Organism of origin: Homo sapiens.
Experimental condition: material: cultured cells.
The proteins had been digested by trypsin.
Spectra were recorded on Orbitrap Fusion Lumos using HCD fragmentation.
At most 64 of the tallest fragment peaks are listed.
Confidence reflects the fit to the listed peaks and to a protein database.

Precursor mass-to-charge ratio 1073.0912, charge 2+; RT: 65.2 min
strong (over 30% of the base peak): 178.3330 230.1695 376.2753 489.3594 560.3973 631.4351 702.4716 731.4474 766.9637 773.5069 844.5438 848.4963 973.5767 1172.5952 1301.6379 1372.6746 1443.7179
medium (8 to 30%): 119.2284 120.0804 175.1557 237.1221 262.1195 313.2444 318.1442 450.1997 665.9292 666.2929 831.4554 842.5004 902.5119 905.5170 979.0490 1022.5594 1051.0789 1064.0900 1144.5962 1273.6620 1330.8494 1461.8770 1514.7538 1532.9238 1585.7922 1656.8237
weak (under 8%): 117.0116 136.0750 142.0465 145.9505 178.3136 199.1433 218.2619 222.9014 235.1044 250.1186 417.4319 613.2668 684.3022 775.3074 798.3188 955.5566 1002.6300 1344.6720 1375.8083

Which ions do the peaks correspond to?
376.28	y1 +K(+229.16)
489.36	y2 +L
560.40	y3 +A
631.44	y4 +A
702.47	y5 +A
773.51	y6 +A
844.54	y7 +A
973.58	y8 +E
1330.85	y9 +K(+229.16)
665.93	y9++
1461.88	y10 +M
731.45	y10++
1532.92	y11 +A
766.96	y11++
848.50	y12++ +Y
905.52	y13++ +N
979.05	y14++ +F
1022.56	y15++ +S
450.20	b4
613.27	b5 +Y
684.30	b6 +A
1172.60	b8 +MK(+229.16)
1301.64	b9 +E
1372.67	b10 +A
1443.72	b11 +A
1514.75	b12 +A
1585.79	b13 +A
1656.82	b14 +A
318.14	b3-H2O
666.29	b6-H2O
798.32	b7-NH3
1144.60	a8
1344.67	a10
1064.09	parent-H2O++
262.12	internal-FN
120.08	F immonium
136.08	Y immonium
230.17	cleaved tag

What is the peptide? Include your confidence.
TSFNYAMK(+229.16)EAAAAALK(+229.16)
Estimated probability: 99%

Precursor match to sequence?
Against the calculated m/z of 1073.0926, the error is -1.3 ppm.

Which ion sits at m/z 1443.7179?
The annotation at m/z 1443.7179 is b11, which stands for the first 11 residues (TSFNYAMKEAA), charge 1+.